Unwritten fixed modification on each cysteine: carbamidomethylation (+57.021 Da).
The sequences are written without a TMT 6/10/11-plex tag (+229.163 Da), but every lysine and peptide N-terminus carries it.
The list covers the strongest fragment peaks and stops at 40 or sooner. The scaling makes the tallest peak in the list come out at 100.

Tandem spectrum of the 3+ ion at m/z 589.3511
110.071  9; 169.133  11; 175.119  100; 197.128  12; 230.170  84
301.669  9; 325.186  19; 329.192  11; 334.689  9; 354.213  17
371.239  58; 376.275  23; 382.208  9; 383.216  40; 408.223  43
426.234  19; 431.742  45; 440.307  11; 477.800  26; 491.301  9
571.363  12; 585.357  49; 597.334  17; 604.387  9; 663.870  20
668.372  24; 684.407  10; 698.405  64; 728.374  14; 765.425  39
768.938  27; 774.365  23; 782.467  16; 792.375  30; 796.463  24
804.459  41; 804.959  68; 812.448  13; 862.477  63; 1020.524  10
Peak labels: 175.12 is y1; 230.17 is cleaved tag; 354.21 is y3-17; 371.24 is y3; 440.31 is b2; 477.80 is y6^2; 585.36 is b6^2; 597.33 is y5; 663.87 is y9^2; 698.41 is b8^2; 796.46 is b10^2; 812.45 is b5
Proposed sequence: PIGWEKPEPVR (99%)
Mods: only the fixed ones
Chemical formula: C77[13C]8H134N18[15N]2O20
Mass error: +1.3 ppm
Observed mass: 1765.031 Da

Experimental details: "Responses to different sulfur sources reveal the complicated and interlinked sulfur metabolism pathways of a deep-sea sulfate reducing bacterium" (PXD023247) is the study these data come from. The specimen is from Oceanidesulfovibrio marinus. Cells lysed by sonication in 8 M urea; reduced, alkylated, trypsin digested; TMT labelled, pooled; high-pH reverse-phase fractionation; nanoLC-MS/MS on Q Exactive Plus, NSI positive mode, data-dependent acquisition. Sample conditions: run type: fraction series; strain: CS1; material: cells. Enzymatic digestion was performed using trypsin. Setup: Q Exactive Plus, HCD.